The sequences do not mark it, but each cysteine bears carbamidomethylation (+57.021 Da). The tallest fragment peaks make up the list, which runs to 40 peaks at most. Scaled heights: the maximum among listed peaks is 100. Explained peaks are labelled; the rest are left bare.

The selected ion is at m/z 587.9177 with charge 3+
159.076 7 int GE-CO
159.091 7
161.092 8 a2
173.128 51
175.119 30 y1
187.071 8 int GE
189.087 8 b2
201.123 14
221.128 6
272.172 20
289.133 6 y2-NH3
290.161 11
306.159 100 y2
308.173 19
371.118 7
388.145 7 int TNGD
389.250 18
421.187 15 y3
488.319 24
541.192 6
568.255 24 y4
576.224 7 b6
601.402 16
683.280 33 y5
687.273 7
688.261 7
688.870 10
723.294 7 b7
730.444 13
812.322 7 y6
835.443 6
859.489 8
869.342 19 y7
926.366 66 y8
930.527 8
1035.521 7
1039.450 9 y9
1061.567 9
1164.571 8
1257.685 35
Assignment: STNGDTFLGGEDFDMR
Confidence: high
Theoretical neutral mass: 1760.7312 Da; Error: +0.1 ppm; Intensity explained: 53%; Backbone bonds with an ion: 11 of 15; Protein's organism: Ruegeria pomeroyi; Observed mass: 1760.731 Da; Order not shown by the fragments: S1-T2, N3-T6

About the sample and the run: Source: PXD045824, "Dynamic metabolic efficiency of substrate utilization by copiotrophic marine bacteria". Species in the dataset: Alteromonas macleodii and Ruegeria pomeroyi DSS-3. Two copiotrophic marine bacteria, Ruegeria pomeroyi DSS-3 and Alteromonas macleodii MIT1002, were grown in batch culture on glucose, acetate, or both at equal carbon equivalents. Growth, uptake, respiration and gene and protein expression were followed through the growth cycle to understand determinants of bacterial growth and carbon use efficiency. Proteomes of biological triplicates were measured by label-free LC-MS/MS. The sample: strain: DSS-3; material: cells; medium: acetate. For digestion, trypsin was used. Mass spectrometer used: Orbitrap Fusion.